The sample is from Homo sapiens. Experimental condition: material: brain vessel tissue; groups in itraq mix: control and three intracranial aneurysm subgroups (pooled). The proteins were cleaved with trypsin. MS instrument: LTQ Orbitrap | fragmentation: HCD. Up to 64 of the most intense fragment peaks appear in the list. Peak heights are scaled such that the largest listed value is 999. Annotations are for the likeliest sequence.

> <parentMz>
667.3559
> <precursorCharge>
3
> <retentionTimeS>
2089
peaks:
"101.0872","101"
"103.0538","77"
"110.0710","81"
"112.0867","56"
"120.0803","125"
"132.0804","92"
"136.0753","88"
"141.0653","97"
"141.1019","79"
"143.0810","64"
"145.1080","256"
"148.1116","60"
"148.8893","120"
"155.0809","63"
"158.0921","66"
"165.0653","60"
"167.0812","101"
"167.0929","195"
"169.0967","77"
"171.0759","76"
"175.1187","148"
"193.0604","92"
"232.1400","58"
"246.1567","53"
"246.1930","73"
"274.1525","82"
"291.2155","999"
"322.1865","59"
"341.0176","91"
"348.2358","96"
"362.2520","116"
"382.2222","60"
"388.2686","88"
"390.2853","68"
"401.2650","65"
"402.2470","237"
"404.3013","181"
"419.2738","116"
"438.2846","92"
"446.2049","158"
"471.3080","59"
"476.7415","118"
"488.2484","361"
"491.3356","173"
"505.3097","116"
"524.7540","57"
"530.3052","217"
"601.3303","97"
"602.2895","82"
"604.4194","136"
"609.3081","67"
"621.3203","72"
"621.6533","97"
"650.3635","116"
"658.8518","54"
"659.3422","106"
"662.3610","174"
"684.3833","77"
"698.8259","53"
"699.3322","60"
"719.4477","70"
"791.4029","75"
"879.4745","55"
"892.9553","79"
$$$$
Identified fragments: y1 = 291.2155, y2 = 404.3013, y3 = 491.3356, y4 = 604.4194, y5 = 719.4477, y6 = 879.4745, y9++ = 609.3081, y10++ = 658.8518, y15++ = 892.9553, b6 = 684.3833, b12++ = 698.8259, b3-H2O = 382.2222, imm H = 110.0710, b12++ iso1 = 699.3322
Match: [iTRAQ4plex]-APSVANVGSH[Carbamidomethyl]C[Carbamidomethyl]DLSLK[iTRAQ4plex], 70%
Observed mass: 1999.046 Da